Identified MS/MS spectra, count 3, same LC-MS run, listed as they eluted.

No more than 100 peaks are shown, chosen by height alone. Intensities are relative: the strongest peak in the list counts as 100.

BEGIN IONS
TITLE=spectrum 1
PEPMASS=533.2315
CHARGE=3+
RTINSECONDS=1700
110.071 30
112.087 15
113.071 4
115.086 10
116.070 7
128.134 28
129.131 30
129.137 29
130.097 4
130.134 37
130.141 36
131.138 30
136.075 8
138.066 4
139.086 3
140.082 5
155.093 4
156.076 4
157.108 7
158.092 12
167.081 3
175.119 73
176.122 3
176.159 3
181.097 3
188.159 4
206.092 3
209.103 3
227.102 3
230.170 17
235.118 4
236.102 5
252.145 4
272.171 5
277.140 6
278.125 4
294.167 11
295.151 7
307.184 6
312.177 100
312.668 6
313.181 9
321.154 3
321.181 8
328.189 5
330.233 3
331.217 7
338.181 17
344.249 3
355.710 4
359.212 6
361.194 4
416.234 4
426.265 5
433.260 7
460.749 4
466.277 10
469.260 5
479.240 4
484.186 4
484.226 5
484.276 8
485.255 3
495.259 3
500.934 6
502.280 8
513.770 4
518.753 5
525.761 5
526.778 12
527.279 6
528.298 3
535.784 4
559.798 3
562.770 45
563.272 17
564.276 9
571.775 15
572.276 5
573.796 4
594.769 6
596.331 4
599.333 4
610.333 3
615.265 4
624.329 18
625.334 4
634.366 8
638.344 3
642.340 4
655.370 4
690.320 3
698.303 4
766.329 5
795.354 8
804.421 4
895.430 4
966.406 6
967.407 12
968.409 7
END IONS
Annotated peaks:
m/z 175.119: y1
m/z 312.177: y2
m/z 484.226: y4
m/z 615.265: y5
m/z 359.212: b1
m/z 416.234: b2
m/z 157.108: y1-H2O
m/z 158.092: y1-NH3
m/z 294.167: y2-H2O
m/z 295.151: y2-NH3
m/z 698.303: y6-CH4SO
m/z 795.354: y7-CH4SO
m/z 485.255: b3-H3PO4
m/z 321.181: b4-H3PO4++
m/z 594.769: b9-H3PO4++
m/z 331.217: a1
m/z 110.071: imm. H
m/z 112.087: imm. R-NH3
m/z 230.170: whole tag
m/z 128.134: tag reporter
m/z 129.131: tag reporter
m/z 129.137: tag reporter
m/z 130.134: tag reporter
m/z 130.141: tag reporter
m/z 131.138: tag reporter
m/z 176.122: y1 iso1
m/z 313.181: y2 iso1
Candidate: [TMT6plex]-EGS[Phospho]RPM[Oxidation]MGDHR
Estimated probability: 0.98
Next best: none found
Mods: a TMT 6/10/11-plex tag on the N-terminus, phosphorylation on S3 and oxidation on M6
Elemental formula: C57[13C]4H102N20[15N]O23PS2
Calculated monoisotopic mass: 1596.6741 Da
From protein: Scaffold attachment factor B2 (SAFB2, Q14151)
Species: Homo sapiens

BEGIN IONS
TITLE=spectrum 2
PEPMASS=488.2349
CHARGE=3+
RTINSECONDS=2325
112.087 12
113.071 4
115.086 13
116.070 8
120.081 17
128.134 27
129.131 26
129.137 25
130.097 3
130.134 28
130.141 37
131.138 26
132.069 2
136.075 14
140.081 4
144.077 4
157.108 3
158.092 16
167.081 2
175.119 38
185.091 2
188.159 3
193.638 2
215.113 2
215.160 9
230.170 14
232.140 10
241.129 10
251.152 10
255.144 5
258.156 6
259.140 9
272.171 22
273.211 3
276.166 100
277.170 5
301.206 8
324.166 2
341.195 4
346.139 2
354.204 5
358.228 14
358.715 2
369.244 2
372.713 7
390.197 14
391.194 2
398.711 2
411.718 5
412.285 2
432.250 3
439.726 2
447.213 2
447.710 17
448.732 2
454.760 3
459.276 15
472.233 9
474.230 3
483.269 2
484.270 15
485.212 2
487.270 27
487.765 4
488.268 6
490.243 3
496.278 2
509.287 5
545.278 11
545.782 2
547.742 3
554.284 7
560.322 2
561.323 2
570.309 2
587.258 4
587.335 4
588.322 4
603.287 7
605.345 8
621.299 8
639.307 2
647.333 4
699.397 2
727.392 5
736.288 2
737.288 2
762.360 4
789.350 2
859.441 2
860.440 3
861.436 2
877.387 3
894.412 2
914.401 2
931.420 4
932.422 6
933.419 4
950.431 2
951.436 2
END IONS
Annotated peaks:
m/z 175.119: y1
m/z 276.166: y2
m/z 391.194: y3
m/z 301.206: b1
m/z 358.228: b2
m/z 588.322: b4
m/z 372.713: b5++
m/z 157.108: y1-H2O
m/z 158.092: y1-NH3
m/z 258.156: y2-H2O
m/z 259.140: y2-NH3
m/z 474.230: y4-H3PO4
m/z 621.299: y5-H3PO4
m/z 439.726: y7-H3PO4++
m/z 570.309: b4-H2O
m/z 727.392: b5-NH3
m/z 545.278: b8-H3PO4++
m/z 273.211: a1
m/z 459.276: a3
m/z 560.322: a4
m/z 112.087: imm. R-NH3
m/z 120.081: imm. F
m/z 230.170: whole tag
m/z 128.134: tag reporter
m/z 129.131: tag reporter
m/z 129.137: tag reporter
m/z 130.134: tag reporter
m/z 130.141: tag reporter
m/z 131.138: tag reporter
m/z 277.170: y2 iso1
m/z 545.782: b8-H3PO4++ iso1
Candidate: [TMT6plex]-AGETRFT[Phospho]DTR
Estimated probability: 0.95
Next best: none found
Mods: a TMT 6/10/11-plex tag on the N-terminus and phosphorylation on T7
Elemental formula: C55[13C]4H97N17[15N]O23P
Calculated monoisotopic mass: 1461.6816 Da
From protein: Elongation factor 2 (EEF2, P13639)
Species: Homo sapiens

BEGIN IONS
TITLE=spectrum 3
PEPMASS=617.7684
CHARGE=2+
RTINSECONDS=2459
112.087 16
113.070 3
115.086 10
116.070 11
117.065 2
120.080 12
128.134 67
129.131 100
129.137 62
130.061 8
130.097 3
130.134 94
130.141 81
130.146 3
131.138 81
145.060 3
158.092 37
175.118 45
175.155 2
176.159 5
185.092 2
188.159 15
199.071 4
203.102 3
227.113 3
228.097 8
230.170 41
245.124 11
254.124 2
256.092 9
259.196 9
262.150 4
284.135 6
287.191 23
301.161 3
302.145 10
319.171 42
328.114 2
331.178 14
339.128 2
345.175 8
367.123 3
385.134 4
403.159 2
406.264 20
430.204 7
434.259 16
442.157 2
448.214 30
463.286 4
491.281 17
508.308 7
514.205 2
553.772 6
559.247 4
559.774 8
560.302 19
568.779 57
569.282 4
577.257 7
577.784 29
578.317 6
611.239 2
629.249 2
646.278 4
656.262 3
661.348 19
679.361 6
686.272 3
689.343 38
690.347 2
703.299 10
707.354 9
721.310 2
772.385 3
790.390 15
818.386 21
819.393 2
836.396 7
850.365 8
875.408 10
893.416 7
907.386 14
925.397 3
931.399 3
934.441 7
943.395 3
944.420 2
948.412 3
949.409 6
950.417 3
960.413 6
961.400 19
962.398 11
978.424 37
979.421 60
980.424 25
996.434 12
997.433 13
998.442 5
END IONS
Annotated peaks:
m/z 175.118: y1
m/z 262.150: y2
m/z 319.171: y3
m/z 448.214: y4
m/z 577.257: y5
m/z 287.191: b1
m/z 434.259: b2
m/z 491.281: b3
m/z 158.092: y1-NH3
m/z 245.124: y2-NH3
m/z 301.161: y3-H2O
m/z 302.145: y3-NH3
m/z 430.204: y4-H2O
m/z 559.247: y5-H2O
m/z 646.278: y6-H3PO4
m/z 703.299: y7-H3PO4
m/z 850.365: y8-H3PO4
m/z 560.302: b4-H3PO4
m/z 689.343: b5-H3PO4
m/z 818.386: b6-H3PO4
m/z 875.408: b7-H3PO4
m/z 259.196: a1
m/z 406.264: a2
m/z 463.286: a3
m/z 568.779: precursor-H3PO4++
m/z 117.065: internal GS-CO
m/z 145.060: internal GS
m/z 112.087: imm. R-NH3
m/z 120.080: imm. F
m/z 230.170: whole tag
m/z 128.134: tag reporter
m/z 129.131: tag reporter
m/z 129.137: tag reporter
m/z 130.134: tag reporter
m/z 130.141: tag reporter
m/z 130.146: tag reporter
m/z 131.138: tag reporter
m/z 569.282: precursor-H3PO4++ iso1
m/z 690.347: b5-H3PO4 iso1
m/z 819.393: b6-H3PO4 iso1
Candidate: [TMT6plex]-GFGS[Phospho]EEGSR
Estimated probability: 0.99
Next best: none found
Mods: a TMT 6/10/11-plex tag on the N-terminus and phosphorylation on S4
Elemental formula: C45[13C]4H77N13[15N]O21P
Calculated monoisotopic mass: 1233.5230 Da
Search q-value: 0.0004
From protein: RNA-binding protein 8A (RBM8A, Q9Y5S9)
Species: Homo sapiens

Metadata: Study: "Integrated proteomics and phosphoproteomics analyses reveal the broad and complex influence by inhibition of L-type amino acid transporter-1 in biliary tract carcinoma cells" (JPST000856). This sample is of Homo sapiens origin. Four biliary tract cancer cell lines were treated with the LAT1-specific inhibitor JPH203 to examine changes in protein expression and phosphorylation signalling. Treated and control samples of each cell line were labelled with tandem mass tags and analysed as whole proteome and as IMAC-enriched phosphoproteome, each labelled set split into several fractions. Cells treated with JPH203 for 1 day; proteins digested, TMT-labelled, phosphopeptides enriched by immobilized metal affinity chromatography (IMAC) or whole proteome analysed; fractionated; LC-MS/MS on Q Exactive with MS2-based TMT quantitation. Experimental condition: strain: KKU-100; material: biliary tract cancer cells; extract: IMAC phosphopeptide enrichment. Protease used: trypsin. Acquisition instrument: Q Exactive.